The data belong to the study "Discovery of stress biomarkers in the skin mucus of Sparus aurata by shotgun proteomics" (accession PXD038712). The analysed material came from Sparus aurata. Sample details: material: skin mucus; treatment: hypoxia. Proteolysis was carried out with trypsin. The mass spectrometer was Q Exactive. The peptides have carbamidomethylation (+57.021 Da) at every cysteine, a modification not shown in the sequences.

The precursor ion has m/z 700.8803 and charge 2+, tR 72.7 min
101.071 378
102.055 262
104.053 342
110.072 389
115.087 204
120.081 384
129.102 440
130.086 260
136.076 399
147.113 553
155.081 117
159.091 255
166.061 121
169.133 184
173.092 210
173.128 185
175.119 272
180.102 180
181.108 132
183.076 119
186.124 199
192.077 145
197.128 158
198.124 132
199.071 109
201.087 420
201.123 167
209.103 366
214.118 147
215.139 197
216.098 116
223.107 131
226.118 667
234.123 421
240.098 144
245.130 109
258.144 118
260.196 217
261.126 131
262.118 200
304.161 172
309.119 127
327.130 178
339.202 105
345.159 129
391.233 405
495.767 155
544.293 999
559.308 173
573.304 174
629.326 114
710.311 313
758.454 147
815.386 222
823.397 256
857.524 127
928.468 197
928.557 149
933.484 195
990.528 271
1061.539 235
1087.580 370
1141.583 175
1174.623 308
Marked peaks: imm Q (101.071), a1 (102.055), imm M (104.053), y1-18 (129.102), y1-17 (130.086), y1 (147.113), a2 (173.092), b2-18 (183.076), b2 (201.087), y2-17 (258.144), y9^2 (495.767), y10^2 (544.293), y9 (990.528), y10 (1087.580)
Putative peptide: EALPPTVIMSSQK
Assignment confidence: 90%
PTMs: none; Chemical formula: C61H105N15O20S; Theoretical neutral mass: 1399.7381 Da; Intensity explained: 32%; Backbone bonds with an ion: 4 of 12; Protein: NADH dehydrogenase [ubiquinone] 1 alpha subcomplex subunit 7 (NDUFA7, A0A671UP13); Residues: 80-92; Measured neutral mass: 1399.746 Da; Order not shown by the fragments: E1-A2, P5-Q12